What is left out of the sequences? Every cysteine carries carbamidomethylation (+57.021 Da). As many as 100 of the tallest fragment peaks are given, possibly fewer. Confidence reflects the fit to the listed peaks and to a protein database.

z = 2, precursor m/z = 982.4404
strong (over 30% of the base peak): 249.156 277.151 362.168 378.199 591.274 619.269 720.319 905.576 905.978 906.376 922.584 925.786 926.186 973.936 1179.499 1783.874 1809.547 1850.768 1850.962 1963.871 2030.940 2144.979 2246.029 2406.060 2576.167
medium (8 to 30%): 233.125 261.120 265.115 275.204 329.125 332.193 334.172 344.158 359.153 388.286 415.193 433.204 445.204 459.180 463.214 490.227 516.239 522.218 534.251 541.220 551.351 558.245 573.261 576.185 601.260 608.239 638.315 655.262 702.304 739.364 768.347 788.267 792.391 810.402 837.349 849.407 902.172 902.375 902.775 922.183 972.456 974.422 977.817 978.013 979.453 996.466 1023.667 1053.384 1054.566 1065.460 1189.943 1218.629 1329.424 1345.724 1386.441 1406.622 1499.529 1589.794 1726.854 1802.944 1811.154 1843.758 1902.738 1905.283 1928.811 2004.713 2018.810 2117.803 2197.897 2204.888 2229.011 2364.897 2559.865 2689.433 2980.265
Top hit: QTDNVNLNLDTQSGCER (90%)
Elemental formula: C76H126N26O33S
Precursor mass error: -2.0 ppm
Matched intensity: 12%
Cleavages seen: 6 of 16
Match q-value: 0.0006
Protein's organism: Mus musculus
Precursor neutral mass: 1962.866 Da
Order not fixed by the main ion series: Q1-N4, N6-L7, L9-D10, T11-Q12, S13-R17
Peak assignments:
  608.239 y5+
  837.349 y7+
  1065.460 y9+
  1179.499 y10+
  1406.622 y12+
  459.180 b4+
  558.245 b5+
  541.220 b5-NH3+
  655.262 b6-NH3+
  768.347 b7-NH3+
  973.936 precursor-NH3++
  1963.871 precursor+

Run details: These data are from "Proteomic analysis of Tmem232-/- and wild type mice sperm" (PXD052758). The sample derives from Mus musculus. Sample details: material: sperm from caudal epididymis; time: 8 weeks old; multiplexed genotypes: Tmem232 knockout and wild type. Cleavage enzyme: trypsin. Acquisition instrument: timsTOF Pro. Processing: isotope clusters collapsed and converted to charge 1; other peaks left as measured.